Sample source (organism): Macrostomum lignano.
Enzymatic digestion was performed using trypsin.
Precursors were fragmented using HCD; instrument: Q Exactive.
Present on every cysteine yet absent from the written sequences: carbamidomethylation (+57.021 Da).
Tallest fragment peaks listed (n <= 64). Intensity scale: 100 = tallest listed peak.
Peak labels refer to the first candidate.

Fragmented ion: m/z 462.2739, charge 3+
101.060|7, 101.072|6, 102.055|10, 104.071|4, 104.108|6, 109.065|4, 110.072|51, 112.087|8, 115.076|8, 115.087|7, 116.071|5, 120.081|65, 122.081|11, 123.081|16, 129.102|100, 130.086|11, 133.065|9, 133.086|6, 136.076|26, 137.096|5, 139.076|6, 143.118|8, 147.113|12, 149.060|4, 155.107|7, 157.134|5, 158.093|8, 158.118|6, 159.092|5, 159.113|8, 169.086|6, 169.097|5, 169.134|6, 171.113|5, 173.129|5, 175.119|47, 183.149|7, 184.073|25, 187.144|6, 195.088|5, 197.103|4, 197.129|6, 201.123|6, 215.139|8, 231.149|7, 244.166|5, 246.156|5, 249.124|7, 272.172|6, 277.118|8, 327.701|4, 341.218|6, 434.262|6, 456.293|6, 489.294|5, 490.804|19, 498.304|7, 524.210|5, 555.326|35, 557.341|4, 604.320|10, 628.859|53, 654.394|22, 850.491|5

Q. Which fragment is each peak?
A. 175.119 -> y1; 557.341 -> y5; 654.394 -> y6; 327.701 -> y6++; 434.262 -> y8++; 490.804 -> y9++; 628.859 -> y11++; 555.326 -> b10++; 158.093 -> y1-NH3; 850.491 -> y8-NH3; 102.055 -> Imm-E; 112.087 -> Imm-R-NH3; 120.081 -> Imm-F

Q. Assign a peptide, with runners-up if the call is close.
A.
  KFELGRPPALTR [0.99]

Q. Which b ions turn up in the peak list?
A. b10.

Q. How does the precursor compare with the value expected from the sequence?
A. Error +0.9 ppm vs. calculated m/z 462.2735.

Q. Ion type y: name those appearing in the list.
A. y1, y5, y6, y8, y9 and y11.